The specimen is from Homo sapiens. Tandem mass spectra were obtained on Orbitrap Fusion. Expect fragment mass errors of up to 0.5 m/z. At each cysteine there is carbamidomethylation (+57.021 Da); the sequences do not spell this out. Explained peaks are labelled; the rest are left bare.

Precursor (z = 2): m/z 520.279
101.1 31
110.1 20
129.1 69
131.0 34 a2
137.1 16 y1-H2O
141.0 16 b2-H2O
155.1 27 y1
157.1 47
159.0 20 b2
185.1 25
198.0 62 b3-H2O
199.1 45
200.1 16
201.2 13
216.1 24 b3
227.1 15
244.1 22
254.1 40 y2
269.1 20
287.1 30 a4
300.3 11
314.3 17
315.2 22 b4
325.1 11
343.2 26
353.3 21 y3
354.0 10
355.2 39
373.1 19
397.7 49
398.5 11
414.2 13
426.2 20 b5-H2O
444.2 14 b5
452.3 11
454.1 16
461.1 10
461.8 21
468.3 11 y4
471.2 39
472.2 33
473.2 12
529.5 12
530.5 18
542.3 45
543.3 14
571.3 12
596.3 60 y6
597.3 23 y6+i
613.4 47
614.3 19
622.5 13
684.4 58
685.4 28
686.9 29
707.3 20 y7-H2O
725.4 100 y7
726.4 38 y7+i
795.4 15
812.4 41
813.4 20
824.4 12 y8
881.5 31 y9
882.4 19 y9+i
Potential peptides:
1) ASGVEGADVVK(+8): 99%
PTMs: a heavy SILAC label on K11
Chemical formula: C37[13C]6H74N10[15N]2O17
Calculated mass: 1038.5437 Da
Cleavages seen: 8 of 10
Protein match: Hexokinase-1 (HK1, P19367)
Location: 177-187
Residues the ladder does not order: A1-S2, G6-A7